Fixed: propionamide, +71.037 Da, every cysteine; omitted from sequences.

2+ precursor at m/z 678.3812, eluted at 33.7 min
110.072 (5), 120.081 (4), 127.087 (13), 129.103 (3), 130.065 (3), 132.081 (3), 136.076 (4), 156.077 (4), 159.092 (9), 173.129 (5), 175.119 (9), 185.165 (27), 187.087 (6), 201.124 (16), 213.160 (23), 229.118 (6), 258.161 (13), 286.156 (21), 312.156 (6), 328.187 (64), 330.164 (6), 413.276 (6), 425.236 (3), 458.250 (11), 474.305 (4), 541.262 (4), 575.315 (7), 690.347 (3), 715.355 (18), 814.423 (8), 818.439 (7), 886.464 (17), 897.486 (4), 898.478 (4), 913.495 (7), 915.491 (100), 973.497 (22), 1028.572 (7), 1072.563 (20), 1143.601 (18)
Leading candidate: VLDIPSQEVISR (99%)
Modified residues: none; Monoisotopic mass: 1354.7456 Da; Precursor error: +1.6 ppm; Intensity explained: 59%; Bond coverage: 6 of 11; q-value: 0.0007; Observed mass: 1354.748 Da; Cleavage: one end was not made by the enzyme
Annotated peaks: 175.119 -> y_1 +R, 474.305 -> y_4 +VIS, 818.439 -> y_7 +SQE, 915.491 -> y_8 +P, 458.250 -> y_8^2+, 1028.572 -> y_9 +I, 1143.601 -> y_10 +D, 213.160 -> b_2 +VL, 328.187 -> b_3 +D, 897.486 -> y_8-H2O, 185.165 -> a_2, 173.129 -> int. IS-CO, 201.124 -> int. IS, 229.118 -> int. LD, 541.262 -> int. PSQEV

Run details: The digest was prepared with trypsin. The data come from Q Exactive.